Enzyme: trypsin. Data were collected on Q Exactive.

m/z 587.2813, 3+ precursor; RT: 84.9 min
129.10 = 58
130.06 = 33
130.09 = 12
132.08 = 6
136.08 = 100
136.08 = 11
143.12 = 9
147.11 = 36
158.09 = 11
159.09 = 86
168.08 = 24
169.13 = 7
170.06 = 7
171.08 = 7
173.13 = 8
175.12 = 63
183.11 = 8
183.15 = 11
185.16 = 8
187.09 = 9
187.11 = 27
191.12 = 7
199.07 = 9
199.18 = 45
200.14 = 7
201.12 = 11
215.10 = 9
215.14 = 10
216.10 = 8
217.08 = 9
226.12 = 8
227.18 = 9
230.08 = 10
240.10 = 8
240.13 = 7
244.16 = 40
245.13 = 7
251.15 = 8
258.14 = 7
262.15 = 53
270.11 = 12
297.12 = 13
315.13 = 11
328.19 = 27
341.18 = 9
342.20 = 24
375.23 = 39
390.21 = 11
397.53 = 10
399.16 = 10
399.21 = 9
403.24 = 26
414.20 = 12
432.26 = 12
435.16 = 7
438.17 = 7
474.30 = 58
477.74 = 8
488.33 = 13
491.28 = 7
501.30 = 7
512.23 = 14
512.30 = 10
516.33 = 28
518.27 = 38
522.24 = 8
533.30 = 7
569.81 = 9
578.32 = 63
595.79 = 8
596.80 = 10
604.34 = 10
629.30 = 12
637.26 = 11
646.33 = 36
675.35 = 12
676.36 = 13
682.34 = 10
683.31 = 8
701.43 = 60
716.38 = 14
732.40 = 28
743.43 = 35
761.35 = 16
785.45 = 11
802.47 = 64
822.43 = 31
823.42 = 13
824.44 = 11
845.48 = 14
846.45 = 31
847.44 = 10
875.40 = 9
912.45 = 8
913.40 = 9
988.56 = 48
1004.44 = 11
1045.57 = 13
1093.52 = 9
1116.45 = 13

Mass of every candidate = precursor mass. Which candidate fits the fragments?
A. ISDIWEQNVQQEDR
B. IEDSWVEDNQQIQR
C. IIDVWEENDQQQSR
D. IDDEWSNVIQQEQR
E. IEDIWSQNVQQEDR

IIDVWEENDQQQSR, listed as C. How many b and y ions does each candidate match? 2 for A, 1 for B, 10 for C, 1 for D and 1 for E.

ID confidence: high, 99%
Peak annotations: 175.12: y(1) | 262.15: y(2) | 390.21: y(3) | 518.27: y(4) | 646.33: y(5) | 761.35: y(6) | 875.40: y(7) | 1004.44: y(8) | 227.18: b(2) | 342.20: b(3) | 158.09: y(1)-17 | 245.13: y(2)-17 | 629.30: y(5)-17 | 1116.45: y(9)-17 | 199.18: a(2) | 328.19: int(IDV) | 159.09: Imm-W